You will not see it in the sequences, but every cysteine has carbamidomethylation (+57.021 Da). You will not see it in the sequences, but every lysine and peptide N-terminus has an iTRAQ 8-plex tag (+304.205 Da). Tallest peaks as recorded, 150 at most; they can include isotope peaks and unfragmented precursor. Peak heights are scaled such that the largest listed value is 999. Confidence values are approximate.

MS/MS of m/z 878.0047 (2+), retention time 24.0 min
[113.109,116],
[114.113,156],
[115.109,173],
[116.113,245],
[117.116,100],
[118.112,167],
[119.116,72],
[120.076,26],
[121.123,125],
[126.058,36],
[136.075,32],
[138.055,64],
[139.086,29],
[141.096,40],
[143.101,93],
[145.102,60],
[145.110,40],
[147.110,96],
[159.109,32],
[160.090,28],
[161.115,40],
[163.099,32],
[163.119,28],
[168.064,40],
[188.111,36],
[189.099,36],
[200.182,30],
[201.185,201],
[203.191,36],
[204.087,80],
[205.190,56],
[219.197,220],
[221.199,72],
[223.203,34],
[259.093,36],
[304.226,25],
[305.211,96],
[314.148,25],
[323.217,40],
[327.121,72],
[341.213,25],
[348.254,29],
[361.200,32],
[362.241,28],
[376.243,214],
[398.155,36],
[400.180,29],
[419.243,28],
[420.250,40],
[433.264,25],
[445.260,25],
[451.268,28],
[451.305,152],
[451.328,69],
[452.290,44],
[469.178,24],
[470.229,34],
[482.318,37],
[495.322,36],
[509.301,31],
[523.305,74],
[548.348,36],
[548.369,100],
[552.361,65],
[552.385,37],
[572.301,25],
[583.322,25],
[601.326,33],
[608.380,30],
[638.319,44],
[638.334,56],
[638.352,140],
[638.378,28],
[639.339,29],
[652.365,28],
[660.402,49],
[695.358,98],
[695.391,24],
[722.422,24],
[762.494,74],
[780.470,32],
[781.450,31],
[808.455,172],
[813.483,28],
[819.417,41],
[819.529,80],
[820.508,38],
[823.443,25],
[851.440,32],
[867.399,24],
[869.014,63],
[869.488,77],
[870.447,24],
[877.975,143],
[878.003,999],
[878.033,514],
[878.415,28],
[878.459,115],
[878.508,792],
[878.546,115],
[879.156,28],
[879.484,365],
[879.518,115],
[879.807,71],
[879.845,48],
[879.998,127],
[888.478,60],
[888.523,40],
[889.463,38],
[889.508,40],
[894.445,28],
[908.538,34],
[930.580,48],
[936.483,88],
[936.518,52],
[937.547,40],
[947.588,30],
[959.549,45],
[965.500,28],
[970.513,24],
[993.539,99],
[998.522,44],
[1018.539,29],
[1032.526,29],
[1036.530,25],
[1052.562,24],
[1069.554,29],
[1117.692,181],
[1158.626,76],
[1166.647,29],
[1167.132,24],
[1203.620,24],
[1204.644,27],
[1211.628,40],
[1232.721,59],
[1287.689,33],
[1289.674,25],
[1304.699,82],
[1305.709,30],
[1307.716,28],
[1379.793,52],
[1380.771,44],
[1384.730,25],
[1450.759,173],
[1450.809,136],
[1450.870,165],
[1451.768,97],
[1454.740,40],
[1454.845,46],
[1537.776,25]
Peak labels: y1+ +K (451.328); y2+ +T (552.361); y4+ +PL (762.494); y5+ +G (819.529); y6+ +Q (947.588); y8+ +GL (1117.692); y9+ +D (1232.721); y10+ +F (1379.793); b1+ +A (376.243); b3+ +FD (638.352); b4+ +G (695.358); b5+ +L (808.455); b6+ +Q (936.518); b7+ +G (993.539); b10+ +PLT (1304.699); b10-NH3+ (1287.689); a1+ (348.254); a2+ (495.322); parent-H2O++ (869.014); parent-NH3++ (869.488); cleaved tag (305.211); reporter (113.109); reporter (114.113); reporter (115.109); reporter (116.113); reporter (117.116); reporter (118.112); reporter (119.116); b10+ iso1 (1305.709)
Suggested sequence: AFDGLQGPLTK [0.99]
PTMs: only the fixed ones
Share of listed intensity explained: 25%
Cleavages seen: 9 of 10

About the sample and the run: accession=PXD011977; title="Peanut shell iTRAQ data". Taxon: Arachis hypogaea. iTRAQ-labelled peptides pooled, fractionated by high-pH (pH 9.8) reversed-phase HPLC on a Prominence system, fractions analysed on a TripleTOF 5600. Conditions of this sample: run type: fraction series; material: shell; extract: high-pH reversed-phase peptide fraction; itraq channels: mixed treatment conditions. Proteins were digested with trypsin. The measurements were made on TripleTOF 5600.